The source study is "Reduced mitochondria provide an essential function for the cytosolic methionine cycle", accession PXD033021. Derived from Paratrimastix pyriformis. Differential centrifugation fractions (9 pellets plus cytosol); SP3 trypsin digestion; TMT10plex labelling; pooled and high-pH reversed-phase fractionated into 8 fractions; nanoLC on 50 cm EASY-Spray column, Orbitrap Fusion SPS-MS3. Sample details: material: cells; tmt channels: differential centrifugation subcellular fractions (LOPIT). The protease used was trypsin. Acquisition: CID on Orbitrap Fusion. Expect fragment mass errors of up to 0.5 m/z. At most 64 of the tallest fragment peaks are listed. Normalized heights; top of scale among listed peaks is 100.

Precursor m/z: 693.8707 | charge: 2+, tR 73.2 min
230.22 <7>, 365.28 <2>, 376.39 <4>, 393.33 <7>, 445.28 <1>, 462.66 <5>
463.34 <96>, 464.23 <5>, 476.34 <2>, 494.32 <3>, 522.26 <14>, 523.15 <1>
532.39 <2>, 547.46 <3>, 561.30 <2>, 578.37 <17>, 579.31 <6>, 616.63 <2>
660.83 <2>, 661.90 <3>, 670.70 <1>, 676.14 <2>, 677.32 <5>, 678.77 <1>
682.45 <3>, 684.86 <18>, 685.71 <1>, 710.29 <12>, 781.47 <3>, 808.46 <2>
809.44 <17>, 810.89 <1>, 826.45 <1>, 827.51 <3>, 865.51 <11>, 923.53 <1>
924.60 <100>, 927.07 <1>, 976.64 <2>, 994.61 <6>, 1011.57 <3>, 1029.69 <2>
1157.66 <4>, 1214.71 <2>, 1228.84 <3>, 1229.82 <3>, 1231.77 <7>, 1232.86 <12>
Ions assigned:
376.39: y_1 +K(tmt)
463.34: y_2 +S
578.37: y_3 +D
677.32: y_4 +V
865.51: y_6 +GM
994.61: y_7 +E
393.33: b_1 +(tmt)-Y
522.26: b_2 +E
710.29: b_4 +GM
809.44: b_5 +V
924.60: b_6 +D
1011.57: b_7 +S
365.28: a_1
494.32: a_2
682.45: a_4
781.47: a_5
684.86: prec-H2O^2
464.23: y_2 iso1
523.15: b_2 iso1
Rank 1: (tmt)-YEGMVDSK(tmt) [almost certain]
Chemical formula: C55[13C]8H101N11[15N]2O19S
Theoretical neutral mass: 1385.7266 Da
Share of listed intensity explained: 79%
Cleavages seen: 6 of 7
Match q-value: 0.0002